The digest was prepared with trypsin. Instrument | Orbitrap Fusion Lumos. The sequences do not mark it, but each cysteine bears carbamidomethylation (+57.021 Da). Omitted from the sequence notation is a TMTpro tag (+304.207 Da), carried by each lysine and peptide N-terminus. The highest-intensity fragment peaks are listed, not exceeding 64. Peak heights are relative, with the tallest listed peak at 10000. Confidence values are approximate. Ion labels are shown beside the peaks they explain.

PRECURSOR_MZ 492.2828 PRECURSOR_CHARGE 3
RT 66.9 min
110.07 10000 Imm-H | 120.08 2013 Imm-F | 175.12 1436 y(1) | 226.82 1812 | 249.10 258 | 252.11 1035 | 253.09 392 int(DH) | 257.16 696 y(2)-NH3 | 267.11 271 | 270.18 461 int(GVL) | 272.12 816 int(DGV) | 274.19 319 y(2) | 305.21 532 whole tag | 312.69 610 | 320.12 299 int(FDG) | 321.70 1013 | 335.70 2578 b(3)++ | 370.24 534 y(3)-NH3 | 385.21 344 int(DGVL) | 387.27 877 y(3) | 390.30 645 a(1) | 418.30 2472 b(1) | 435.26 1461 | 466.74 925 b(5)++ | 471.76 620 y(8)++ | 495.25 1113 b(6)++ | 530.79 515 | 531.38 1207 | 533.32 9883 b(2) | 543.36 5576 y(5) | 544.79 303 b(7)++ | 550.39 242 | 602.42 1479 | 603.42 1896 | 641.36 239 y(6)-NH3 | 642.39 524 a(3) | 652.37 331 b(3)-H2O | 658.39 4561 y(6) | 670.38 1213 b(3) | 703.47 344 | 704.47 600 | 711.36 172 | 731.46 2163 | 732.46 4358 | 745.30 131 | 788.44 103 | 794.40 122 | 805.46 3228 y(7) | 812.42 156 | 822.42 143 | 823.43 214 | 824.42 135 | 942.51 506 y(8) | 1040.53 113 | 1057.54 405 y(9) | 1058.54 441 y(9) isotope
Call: LDHFDGVLVR (prob. 0.99)
Molecular formula: C61[13C]7H108N16[15N]2O18; Calculated monoisotopic mass: 1473.8265 Da; Error: +0.1 ppm; Explained intensity: 73%; Backbone bonds with an ion: 9 of 9; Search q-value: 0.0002